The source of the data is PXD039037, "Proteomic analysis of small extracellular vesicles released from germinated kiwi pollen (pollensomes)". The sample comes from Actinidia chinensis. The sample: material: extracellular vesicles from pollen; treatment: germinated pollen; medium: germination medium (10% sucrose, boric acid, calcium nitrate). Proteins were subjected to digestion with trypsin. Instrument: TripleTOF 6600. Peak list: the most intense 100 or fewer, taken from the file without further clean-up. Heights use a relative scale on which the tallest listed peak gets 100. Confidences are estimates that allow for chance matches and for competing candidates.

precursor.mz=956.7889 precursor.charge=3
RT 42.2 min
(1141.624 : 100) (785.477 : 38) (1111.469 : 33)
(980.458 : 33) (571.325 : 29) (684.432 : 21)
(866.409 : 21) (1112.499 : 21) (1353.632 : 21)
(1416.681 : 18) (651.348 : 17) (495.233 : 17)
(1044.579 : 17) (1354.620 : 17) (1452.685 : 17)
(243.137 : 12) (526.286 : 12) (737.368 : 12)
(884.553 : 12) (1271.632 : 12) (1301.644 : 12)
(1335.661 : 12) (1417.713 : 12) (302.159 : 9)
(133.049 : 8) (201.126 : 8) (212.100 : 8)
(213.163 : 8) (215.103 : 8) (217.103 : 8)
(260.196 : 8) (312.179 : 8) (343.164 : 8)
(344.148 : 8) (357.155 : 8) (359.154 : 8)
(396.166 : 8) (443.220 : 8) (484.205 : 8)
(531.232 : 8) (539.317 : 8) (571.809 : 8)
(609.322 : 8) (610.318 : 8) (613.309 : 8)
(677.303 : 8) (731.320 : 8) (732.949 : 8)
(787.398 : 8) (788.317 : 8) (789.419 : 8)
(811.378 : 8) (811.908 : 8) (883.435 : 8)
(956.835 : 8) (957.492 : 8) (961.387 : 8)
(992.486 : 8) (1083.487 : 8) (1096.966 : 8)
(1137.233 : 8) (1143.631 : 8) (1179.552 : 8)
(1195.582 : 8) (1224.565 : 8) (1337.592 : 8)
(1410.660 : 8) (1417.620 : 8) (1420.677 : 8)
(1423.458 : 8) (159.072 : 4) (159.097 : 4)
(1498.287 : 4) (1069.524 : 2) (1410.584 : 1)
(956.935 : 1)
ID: (pyro)-QHFVLEENMLEVDC(cam)PC(cam)VTPEVVLK, 0.99
Mods: cyclisation to pyroglutamate on the N-terminus, carbamidomethylation on C14 and carbamidomethylation on C16
Molecular formula: C126H198N30O40S3
Monoisotopic mass: 2867.3544 Da
Error: -3.3 ppm
Cleavages seen: 16 of 23
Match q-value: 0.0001
Matched peaks: 215.103 -> VD internal | 260.196 -> y2+ | 344.148 -> EVD internal | 396.166 -> b3+ | 495.233 -> b4+ | 571.325 -> y10++ | 677.303 -> b11++ | 684.432 -> y6+ | 737.368 -> b6+ | 785.477 -> y7+ | 866.409 -> b7+ | 884.553 -> y8+ | 980.458 -> b8+ | 1044.579 -> y9+ | 1083.487 -> a9+ | 1111.469 -> b9+ | 1141.624 -> y10+ | 1224.565 -> b10+ | 1301.644 -> y11+ | 1353.632 -> b11+ | 1416.681 -> y12+ | 1452.685 -> b12+